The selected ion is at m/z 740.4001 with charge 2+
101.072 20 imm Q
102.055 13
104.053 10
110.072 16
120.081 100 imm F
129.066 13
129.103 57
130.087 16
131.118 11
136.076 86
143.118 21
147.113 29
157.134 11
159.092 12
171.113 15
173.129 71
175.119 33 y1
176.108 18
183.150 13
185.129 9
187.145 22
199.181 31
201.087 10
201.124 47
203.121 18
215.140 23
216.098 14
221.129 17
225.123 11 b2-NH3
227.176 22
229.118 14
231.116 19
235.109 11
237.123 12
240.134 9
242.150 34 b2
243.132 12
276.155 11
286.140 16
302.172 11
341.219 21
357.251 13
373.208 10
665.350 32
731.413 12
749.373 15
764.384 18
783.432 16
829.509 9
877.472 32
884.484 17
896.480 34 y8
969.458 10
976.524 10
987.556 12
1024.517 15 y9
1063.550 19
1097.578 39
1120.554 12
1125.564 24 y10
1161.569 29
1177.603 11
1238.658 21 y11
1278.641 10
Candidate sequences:
1. LQLTQGAFDAFLR 0.90
Molecular formula: C68H106N18O19
Theoretical neutral mass: 1478.7882 Da
Precursor error: -1.7 ppm
Matched intensity: 21%
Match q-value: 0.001
Species: Trypanosoma brucei
Precursor neutral mass: 1478.786 Da

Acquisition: Source species: Trypanosoma brucei. Recorded for this sample: material: cells; time: bloodstream form. The digestion used trypsin. Data were collected on Q Exactive. Multiply charged fragments may be listed at their singly charged m/z, since the data were charge-deconvoluted.